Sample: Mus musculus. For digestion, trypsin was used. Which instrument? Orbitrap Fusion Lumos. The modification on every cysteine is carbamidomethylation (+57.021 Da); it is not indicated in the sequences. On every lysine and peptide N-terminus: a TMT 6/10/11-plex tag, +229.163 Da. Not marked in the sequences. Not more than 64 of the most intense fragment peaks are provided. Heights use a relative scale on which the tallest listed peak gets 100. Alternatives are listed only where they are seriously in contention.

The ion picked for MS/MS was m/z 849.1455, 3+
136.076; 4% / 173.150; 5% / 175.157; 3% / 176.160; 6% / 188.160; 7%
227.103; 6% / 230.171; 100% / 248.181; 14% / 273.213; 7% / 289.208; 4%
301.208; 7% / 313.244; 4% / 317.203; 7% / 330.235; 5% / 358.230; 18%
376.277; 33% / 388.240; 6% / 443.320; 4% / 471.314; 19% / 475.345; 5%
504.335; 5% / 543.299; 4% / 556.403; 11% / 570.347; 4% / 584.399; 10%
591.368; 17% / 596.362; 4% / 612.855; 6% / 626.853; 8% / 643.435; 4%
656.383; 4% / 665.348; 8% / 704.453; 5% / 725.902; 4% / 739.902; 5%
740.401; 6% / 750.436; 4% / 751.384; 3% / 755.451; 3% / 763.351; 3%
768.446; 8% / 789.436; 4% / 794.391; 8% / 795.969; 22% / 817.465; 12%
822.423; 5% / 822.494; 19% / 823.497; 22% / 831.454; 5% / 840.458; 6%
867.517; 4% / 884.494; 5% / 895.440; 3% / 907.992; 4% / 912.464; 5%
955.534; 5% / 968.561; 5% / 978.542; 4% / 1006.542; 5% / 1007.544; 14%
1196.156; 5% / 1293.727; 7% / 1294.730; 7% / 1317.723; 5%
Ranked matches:
1. ASYNETKPEVTYISQK | secure
Mods: only the fixed ones; Mass error: +4.0 ppm; Intensity explained: 44%; Bonds covered: 13 of 15; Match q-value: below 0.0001; From protein: Testis-expressed protein 2 (Tex2, Q6ZPJ0); Taxon: Mus musculus; Order not fixed by the main ion series: Y3-N4, P8-E9
Explained peaks: Imm-Y 136.076 | whole tag 230.171 | a1 273.213 | b1 301.208 | y1 376.277 | b2 388.240 | y2 504.335 | y3 591.368 | b7^2 626.853 | b4 665.348 | y4 704.453 | b9^2 739.902 | b9^2 iso1 740.401 | b10^2 789.436 | b5 794.391 | b11-NH3^2 831.454 | y5 867.517 | b6 895.440 | y6 968.561 | y9 1293.727 | y9 iso1 1294.730
Probably co-isolated: SPELVEAM(ox)YGK, 2+, precursor 849.47. Ions: b3 543.299 | y3 596.362 | b4 656.383 | b5 755.451 | b6 884.494 | b7 955.534